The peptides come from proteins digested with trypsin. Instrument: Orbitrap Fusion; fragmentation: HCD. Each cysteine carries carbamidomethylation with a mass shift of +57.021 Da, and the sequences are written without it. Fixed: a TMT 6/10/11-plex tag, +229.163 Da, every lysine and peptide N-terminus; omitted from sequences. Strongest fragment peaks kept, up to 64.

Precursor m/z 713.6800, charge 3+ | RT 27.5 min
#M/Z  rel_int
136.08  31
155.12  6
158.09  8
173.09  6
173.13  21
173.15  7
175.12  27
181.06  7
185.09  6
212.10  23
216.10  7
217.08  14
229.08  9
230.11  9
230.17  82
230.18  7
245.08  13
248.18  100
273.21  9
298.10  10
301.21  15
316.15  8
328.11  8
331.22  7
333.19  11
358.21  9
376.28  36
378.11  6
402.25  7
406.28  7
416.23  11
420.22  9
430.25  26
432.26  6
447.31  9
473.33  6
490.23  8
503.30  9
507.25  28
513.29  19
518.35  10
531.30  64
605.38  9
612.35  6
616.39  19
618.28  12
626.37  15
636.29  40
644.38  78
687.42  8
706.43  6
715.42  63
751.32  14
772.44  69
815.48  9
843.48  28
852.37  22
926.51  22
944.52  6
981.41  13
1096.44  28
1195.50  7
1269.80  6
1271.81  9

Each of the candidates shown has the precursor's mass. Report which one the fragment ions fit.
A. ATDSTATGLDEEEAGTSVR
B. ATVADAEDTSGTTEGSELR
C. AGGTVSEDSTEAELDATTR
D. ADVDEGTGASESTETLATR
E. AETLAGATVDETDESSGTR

It is E, AETLAGATVDETDESSGTR.

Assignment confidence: 99%
Interpreted peaks: 158.09 is y1-17, 173.09 is internal AT, 175.12 is y1, 212.10 is internal GAT-18, 217.08 is internal TD, 230.11 is internal GAT, 230.17 is intact tag, 245.08 is internal DE, 273.21 is a1, 301.21 is b1, 316.15 is internal TVD, 333.19 is y3, 402.25 is a2, 420.22 is y4, 430.25 is b2, 490.23 is y5-17, 503.30 is a3, 507.25 is y5, 513.29 is b3-18, 531.30 is b3, 616.39 is a4, 618.28 is y6-18, 626.37 is b4-18, 636.29 is y6, 644.38 is b4, 687.42 is a5, 715.42 is b5, 751.32 is y7, 772.44 is b6, 815.48 is a7, 843.48 is b7, 852.37 is y8, 926.51 is b8-18, 944.52 is b8, 981.41 is y9, 1096.44 is y10, 1195.50 is y11